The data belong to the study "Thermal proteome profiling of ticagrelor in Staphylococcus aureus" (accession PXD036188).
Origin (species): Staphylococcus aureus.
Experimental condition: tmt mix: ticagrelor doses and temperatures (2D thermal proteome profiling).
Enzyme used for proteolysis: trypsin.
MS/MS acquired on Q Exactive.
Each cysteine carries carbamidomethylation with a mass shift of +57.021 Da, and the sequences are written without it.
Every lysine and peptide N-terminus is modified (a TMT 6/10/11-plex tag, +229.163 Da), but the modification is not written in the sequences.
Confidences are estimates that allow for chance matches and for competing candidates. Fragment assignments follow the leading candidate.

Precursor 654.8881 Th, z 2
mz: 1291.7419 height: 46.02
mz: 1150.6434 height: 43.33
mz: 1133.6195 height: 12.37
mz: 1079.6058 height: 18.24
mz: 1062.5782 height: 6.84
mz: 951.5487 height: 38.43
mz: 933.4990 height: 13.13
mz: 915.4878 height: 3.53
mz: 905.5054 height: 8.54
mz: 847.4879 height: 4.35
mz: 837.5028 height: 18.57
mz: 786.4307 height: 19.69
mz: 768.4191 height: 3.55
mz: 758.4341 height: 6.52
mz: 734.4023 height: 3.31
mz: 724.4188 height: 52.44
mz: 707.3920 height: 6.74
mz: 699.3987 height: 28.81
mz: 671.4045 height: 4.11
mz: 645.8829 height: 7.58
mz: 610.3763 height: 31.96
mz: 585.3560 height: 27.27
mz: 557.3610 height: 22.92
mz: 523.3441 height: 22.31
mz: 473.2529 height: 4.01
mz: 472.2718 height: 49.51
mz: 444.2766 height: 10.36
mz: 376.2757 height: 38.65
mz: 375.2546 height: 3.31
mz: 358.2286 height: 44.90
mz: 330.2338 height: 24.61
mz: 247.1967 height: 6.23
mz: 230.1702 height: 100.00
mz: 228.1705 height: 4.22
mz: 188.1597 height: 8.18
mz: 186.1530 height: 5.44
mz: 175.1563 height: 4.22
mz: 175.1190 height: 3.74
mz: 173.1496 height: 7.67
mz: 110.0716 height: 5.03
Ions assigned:
- 376.28: y1
- 523.34: y2
- 610.38: y3
- 724.42: y4
- 837.50: y5
- 951.55: y6
- 358.23: b1
- 472.27: b2
- 585.36: b3
- 699.40: b4
- 786.43: b5
- 933.50: b6
- 707.39: y4-NH3
- 768.42: b5-H2O
- 915.49: b6-H2O
- 330.23: a1
- 444.28: a2
- 557.36: a3
- 671.40: a4
- 758.43: a5
- 905.51: a6
- 645.88: precursor-H2O^2+
- 230.17: intact tag
Ranked matches:
#1 QNINSFK	99%
PTMs: only the fixed ones
Molecular formula: C53[13C]8H99N13[15N]2O16
Monoisotopic mass: 1307.7603 Da
Precursor error: +1.0 ppm
Share of listed intensity explained: 76%
Bond coverage: 6 of 6
Precursor neutral mass: 1307.762 Da
Order not shown by the fragments: none